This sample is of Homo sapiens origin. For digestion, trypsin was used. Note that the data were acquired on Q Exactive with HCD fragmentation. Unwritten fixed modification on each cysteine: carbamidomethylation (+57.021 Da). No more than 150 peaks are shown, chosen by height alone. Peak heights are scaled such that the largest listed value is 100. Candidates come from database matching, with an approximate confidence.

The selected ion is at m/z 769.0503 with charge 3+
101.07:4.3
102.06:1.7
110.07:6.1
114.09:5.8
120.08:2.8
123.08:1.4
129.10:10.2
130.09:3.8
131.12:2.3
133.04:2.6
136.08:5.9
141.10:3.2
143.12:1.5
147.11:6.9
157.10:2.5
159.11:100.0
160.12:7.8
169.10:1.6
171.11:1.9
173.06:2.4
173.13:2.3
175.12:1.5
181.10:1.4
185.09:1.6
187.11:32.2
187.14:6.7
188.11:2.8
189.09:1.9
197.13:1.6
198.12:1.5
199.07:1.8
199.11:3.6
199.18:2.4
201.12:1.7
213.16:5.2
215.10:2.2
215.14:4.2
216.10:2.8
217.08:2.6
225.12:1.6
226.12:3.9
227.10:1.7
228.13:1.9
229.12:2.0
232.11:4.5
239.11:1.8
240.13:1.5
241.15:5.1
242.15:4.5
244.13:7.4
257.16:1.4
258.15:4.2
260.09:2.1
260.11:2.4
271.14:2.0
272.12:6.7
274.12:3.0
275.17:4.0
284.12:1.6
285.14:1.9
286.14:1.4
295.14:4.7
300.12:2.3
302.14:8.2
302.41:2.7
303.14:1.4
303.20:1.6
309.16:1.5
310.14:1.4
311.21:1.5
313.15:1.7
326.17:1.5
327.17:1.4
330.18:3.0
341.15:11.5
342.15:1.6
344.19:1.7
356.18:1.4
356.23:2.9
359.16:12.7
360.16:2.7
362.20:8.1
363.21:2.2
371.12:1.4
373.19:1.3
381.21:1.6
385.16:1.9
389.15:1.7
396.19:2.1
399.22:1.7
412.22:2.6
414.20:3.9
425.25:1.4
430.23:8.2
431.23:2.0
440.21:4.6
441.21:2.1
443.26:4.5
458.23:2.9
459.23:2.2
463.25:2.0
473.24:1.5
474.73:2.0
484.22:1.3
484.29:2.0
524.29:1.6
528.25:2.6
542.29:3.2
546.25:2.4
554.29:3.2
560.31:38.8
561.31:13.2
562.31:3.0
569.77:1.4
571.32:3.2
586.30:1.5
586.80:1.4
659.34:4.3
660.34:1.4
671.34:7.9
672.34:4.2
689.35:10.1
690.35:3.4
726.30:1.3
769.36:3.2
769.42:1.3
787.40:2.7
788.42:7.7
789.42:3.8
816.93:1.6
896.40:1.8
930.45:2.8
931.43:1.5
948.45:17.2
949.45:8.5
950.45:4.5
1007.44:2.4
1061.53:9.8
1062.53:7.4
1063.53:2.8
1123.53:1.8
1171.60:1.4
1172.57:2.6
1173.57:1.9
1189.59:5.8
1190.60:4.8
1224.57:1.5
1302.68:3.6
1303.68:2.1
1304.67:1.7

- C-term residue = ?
  K (lysine).

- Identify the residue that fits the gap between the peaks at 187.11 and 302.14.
  The gap amounts to 115.03; the matching residue is aspartate (D) at residue mass 115.03.

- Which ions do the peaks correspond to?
  147.11 y1
275.17 y2
362.20 y3
463.25 y4
560.31 y5
689.35 y6
788.42 y7
948.45 y8
474.73 y8(2+)
1061.53 y9
1189.59 y10
1302.68 y11
187.11 b2
302.14 b3
359.16 b4
458.23 b5
129.10 y1-18
130.09 y1-17
257.16 y2-18
258.15 y2-17
344.19 y3-18
542.29 y5-18
671.34 y6-18
1172.57 y10-17
586.30 y10-18(2+)
169.10 b2-18
284.12 b3-18
341.15 b4-18
440.21 b5-18
159.11 a2
430.23 a5
157.10 int GV
171.11 int PT-28
173.06 int DG
181.10 int PT-18
189.09 int TS
199.07 int SE-18
199.11 int PT
201.12 int VE-28
215.10 int VD
216.10 int SQ
217.08 int SE
226.12 int GVS-18
227.10 int EP
229.12 int VE
232.11 int CV-28
242.15 int LQ
244.13 int GVS
260.11 int CV
272.12 int VDG
274.12 int IC
286.14 int PTS
326.17 int VEP
330.18 int SK[GG]
356.23 int K[GG]L
373.19 int ICV
389.15 int CVE
414.20 int PTSQ
425.25 int SK[GG]L-18
443.26 int SK[GG]L
484.29 int K[GG]LQ
546.25 int SESK[GG]
571.32 int SK[GG]LQ
101.07 immonium Q
102.06 immonium E
133.04 immonium C(cam)
160.12 a2 M+1
188.11 b2 M+1
303.14 b3 M+1
342.15 b4-18 M+1
360.16 b4 M+1
363.21 y3 M+1
431.23 a5 M+1
441.21 b5-18 M+1
561.31 y5 M+1
562.31 y5 M+2
586.80 y10-18(2+) M+1
672.34 y6-18 M+1
690.35 y6 M+1
789.42 y7 M+1
949.45 y8 M+1
950.45 y8 M+2
1062.53 y9 M+1
1063.53 y9 M+2
1173.57 y10-17 M+1
1190.60 y10 M+1
1303.68 y11 M+1
1304.67 y11 M+2

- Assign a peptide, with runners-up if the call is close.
  SVDGVSESK[GG]LQICVEPTSQK (prob. 99%)

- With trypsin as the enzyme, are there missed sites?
  Missed sites: 0.